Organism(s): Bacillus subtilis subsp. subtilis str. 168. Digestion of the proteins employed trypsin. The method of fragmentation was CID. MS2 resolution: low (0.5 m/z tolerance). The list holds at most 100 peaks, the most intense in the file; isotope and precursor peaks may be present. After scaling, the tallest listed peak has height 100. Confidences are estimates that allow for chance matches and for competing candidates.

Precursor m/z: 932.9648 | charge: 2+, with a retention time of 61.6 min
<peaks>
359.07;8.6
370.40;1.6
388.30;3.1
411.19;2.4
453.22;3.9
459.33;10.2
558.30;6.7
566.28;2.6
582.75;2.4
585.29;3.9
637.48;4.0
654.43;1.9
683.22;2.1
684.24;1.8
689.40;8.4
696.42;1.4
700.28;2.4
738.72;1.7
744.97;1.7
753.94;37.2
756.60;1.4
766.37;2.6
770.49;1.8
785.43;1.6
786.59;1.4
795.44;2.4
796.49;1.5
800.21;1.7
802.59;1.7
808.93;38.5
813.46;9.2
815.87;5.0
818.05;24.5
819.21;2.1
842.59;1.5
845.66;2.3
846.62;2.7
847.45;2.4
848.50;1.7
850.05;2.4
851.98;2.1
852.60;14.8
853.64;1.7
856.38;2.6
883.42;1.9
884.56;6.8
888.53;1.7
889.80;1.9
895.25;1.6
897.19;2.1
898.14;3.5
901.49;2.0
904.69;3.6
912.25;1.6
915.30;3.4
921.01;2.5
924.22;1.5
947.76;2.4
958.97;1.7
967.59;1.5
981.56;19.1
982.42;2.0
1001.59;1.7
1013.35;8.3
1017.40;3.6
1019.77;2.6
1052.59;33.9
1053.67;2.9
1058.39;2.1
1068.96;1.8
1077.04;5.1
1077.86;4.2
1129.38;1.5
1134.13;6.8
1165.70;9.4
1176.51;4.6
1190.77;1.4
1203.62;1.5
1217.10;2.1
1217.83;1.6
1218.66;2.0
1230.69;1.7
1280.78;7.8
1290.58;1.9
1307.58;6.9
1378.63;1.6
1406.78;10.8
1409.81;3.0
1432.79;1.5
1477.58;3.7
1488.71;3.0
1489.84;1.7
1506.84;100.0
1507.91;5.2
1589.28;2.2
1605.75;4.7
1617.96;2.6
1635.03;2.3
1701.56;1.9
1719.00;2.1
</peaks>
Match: VMQPEDLAEYMVAQLK
Assignment confidence: 99%
Not ruled out: nothing close
Modifications: none
Mass error: +2.1 ppm
Explained intensity: 73%
Bonds covered: 14 of 15
Protein: Uncharacterized oxidoreductase YoxD (yoxD, P14802)
Residues: 206-221
Protein's organism: Bacillus subtilis
Observed mass: 1863.915 Da
Fragment annotation:
b3	359.07
y3	388.30
y4	459.33
y5	558.30
b5	585.29
b6-NH3	683.22
y6	689.40
b6	700.28
y13(2+)	753.94
b7-H2O	795.44
y14-H2O(2+)	808.93
b7	813.46
y14(2+)	818.05
y7	852.60
y7 iso1	853.64
b8	884.56
y8	981.56
y8 iso1	982.42
b9	1013.35
y9	1052.59
y9 iso1	1053.67
y10	1165.70
b10	1176.51
y11	1280.78
b11	1307.58
b12	1406.78
y12	1409.81
b13	1477.58
y13-H2O	1488.71
y13	1506.84
y13 iso1	1507.91
b14	1605.75
b15	1719.00